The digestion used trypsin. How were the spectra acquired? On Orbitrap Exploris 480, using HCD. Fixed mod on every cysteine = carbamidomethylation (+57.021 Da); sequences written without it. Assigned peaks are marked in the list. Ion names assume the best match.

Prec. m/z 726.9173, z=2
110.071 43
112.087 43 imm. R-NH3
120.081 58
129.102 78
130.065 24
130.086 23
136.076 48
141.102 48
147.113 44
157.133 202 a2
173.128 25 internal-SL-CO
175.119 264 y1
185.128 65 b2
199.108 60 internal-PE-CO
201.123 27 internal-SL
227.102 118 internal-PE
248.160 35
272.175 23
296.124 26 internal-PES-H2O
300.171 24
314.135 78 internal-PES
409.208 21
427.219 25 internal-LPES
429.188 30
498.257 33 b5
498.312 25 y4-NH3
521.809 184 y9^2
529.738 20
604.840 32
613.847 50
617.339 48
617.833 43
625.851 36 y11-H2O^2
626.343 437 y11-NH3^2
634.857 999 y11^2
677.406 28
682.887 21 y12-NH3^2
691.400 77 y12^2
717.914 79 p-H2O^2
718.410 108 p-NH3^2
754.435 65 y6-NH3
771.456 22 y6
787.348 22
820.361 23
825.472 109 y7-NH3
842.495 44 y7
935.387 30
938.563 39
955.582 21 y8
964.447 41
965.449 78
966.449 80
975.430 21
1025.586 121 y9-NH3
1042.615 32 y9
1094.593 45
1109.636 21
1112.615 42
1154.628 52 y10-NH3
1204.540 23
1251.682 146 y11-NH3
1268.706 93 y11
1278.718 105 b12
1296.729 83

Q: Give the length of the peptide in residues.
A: Length: 13 residues.

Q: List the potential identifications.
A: ALPESLAQQALRR
Probability correct: 0.99
Also possible: n/a

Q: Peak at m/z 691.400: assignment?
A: Identity of m/z 691.400: y12^2 - the last 12 residues (LPESLAQQALRR), charge 2+.

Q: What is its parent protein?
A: N(G),N(G)-dimethylarginine dimethylaminohydrolase 1 (DDAH1, P56965), residues 20 to 32.